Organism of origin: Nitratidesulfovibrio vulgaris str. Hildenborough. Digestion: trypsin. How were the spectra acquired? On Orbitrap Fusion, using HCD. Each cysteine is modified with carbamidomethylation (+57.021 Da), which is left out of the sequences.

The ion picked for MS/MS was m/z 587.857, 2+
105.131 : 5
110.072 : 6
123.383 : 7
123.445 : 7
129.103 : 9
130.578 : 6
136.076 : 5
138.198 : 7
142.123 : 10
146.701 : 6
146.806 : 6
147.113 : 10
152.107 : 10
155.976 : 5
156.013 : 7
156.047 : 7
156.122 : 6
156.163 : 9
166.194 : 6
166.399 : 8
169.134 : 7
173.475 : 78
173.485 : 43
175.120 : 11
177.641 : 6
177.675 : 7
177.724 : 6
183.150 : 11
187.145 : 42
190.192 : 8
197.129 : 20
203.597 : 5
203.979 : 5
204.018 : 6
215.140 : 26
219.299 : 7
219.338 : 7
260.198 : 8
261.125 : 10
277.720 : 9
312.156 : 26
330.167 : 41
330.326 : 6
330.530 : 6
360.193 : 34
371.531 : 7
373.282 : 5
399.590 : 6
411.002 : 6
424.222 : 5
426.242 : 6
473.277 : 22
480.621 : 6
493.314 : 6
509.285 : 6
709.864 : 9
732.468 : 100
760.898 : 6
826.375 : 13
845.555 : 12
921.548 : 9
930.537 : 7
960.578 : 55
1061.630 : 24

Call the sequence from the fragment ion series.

Neutral precursor mass: 1173.699 Da, from m/z 587.857 at charge 2+.

Series: y; read from: C-terminus; start: water plus a proton (19.018):
y1 147.113: +128.095 = K
y2 260.198: +113.085 = L/I
y3 373.282: +113.084 = L/I
y? 732.468: +359.186 = an unresolved gap
y? 845.555: +113.087 = L/I
y? 960.578: +115.023 = D
y? 1061.630: +101.052 = T
Final y -> MH+: 113.08 = L/I

b ions read from the N-terminal end; the starting point is a proton (1.007):
b2 215.140: +214.133 = a gap that fits L/I + T (order open)
b3 330.167: +115.027 = D

These steps get as far as LTDL(359.186 Da)LLK, leaving the gaps open. L is written for L/I.

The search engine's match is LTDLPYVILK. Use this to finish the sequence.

Gap 359.186 -> PYV (359.185)
Whole peptide: calculated 1173.701 Da, measured 1173.699.

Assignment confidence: 0.99
Assigned peaks: 129.103 is y1-18, 136.076 is imm(Y), 147.113 is y1, 187.145 is a2, 197.129 is b2-18, 215.140 is b2, 260.198 is y2, 261.125 is internal-PY, 312.156 is b3-18, 330.167 is b3, 360.193 is internal-PYV, 373.282 is y3, 473.277 is internal-LPYV, 732.468 is y6, 845.555 is y7, 960.578 is y8, 1061.630 is y9